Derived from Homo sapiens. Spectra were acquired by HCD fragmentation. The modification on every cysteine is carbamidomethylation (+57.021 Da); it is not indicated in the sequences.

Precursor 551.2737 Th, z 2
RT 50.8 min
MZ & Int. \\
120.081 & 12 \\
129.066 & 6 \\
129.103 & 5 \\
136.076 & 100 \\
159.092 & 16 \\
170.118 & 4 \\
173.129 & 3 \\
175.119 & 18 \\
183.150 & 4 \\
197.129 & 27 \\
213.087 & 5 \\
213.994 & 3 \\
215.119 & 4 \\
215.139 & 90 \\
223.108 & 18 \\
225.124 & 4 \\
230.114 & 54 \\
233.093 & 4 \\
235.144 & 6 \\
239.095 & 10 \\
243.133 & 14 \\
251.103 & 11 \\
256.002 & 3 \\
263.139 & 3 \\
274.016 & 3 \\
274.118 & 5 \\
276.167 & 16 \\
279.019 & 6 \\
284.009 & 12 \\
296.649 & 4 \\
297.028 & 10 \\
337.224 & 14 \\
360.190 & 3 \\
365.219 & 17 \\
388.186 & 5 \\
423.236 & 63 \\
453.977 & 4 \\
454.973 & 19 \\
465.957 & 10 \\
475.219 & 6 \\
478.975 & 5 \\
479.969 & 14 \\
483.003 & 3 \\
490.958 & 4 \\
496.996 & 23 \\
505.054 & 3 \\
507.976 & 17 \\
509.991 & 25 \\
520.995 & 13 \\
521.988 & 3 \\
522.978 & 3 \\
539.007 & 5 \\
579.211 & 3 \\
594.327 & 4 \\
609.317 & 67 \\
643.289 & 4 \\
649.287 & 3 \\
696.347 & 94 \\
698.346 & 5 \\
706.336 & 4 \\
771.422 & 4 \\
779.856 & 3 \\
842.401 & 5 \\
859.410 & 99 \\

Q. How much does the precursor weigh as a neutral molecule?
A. 1100.533 Da = 2 × (m/z − 1.00728).

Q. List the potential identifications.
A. EIYSWFTR, high

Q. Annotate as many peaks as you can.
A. 136.08 (immonium Y); 859.41 (y6); 696.35 (y5); 215.14 (a2); 609.32 (y4); 423.24 (y3); 175.12 (y1); 223.11 (int(YS-CO)); 159.09 (immonium W); 276.17 (y2); 243.13 (b2); 120.08 (immonium F); 251.10 (int(YS)); 475.22 (b4-H2O); 388.19 (b3-H2O); 274.12 (int(SW)); 225.12 (b2-H2O); 296.65 (y4-NH3(2+)); 233.09 (int(YS-H2O))